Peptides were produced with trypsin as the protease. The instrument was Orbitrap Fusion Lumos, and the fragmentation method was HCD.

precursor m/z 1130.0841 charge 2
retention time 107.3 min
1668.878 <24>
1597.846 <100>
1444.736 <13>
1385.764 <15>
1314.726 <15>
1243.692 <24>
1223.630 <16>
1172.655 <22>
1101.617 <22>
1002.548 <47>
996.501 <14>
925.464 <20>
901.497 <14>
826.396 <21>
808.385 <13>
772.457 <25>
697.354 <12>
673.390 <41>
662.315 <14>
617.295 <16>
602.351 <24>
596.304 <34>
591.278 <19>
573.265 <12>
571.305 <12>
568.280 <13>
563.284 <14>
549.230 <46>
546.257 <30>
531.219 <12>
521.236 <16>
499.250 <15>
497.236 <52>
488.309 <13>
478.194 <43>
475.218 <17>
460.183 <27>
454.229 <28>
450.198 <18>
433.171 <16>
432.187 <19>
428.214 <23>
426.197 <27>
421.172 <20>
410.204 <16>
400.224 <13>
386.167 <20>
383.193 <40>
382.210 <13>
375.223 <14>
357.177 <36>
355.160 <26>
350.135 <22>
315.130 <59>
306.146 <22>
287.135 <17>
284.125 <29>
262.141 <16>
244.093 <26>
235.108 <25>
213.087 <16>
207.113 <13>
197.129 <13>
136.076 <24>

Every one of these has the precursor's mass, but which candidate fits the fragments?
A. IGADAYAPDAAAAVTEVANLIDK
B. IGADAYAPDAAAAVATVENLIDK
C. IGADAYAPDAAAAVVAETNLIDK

A, that is, IGADAYAPDAAAAVTEVANLIDK.

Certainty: 0.99
Labelled peaks: 262.141 (y2), 375.223 (y3), 488.309 (y4), 602.351 (y5), 673.390 (y6), 772.457 (y7), 901.497 (y8), 1002.548 (y9), 1101.617 (y10), 1172.655 (y11), 1243.692 (y12), 1314.726 (y13), 1385.764 (y14), 1597.846 (y16), 1668.878 (y17), 357.177 (b4), 428.214 (b5), 591.278 (b6), 662.315 (b7), 410.204 (b5-H2O), 573.265 (b6-H2O), 563.284 (a6), 244.093 (internal-GAD), 284.125 (internal-APD), 306.146 (internal-AYA), 315.130 (internal-GADA), 350.135 (internal-DAY), 355.160 (internal-APDA), 421.172 (internal-ADAY), 426.197 (internal-PDAAA), 497.236 (internal-PDAAAA), 136.076 (Imm-Y)